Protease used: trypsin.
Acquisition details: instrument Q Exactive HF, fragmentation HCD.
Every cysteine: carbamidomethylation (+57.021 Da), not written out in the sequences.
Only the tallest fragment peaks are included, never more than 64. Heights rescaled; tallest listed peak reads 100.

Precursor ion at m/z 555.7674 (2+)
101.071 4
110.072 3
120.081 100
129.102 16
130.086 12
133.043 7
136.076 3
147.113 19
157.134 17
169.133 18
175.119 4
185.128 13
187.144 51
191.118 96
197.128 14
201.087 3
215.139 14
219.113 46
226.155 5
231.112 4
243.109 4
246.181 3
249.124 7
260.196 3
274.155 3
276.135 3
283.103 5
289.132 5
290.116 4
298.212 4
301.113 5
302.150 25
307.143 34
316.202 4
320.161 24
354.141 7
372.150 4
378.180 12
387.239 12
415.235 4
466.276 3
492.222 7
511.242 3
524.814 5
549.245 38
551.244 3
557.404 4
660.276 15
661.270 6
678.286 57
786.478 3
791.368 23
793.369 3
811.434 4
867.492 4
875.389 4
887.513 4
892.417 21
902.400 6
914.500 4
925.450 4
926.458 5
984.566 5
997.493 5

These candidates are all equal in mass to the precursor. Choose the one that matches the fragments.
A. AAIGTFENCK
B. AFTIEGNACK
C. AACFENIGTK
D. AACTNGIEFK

Answer: B (AFTIEGNACK). The counts of b and y ions that match are 2 for A, 10 for B, 1 for C and 1 for D.

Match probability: 99%
Peak labels: y1 at 147.113 | y2 at 307.143 | y3 at 378.180 | y4 at 492.222 | y5 at 549.245 | y6 at 678.286 | y7 at 791.368 | y8 at 892.417 | b2 at 219.113 | b3 at 320.161 | y1-H2O at 129.102 | y1-NH3 at 130.086 | y2-H2O at 289.132 | y2-NH3 at 290.116 | y6-H2O at 660.276 | y8-NH3 at 875.389 | y9-H2O++ at 511.242 | b3-H2O at 302.150 | b4-H2O at 415.235 | a2 at 191.118 | int(TI-CO) at 187.144 | int(TI-H2O) at 197.128 | int(TI) at 215.139 | int(FT-H2O) at 231.112 | int(GNA) at 243.109 | int(FT) at 249.124 | int(EGN-H2O) at 283.103 | int(EGN) at 301.113 | int(EGNA) at 372.150 | F immonium at 120.081 | C(cam) immonium at 133.043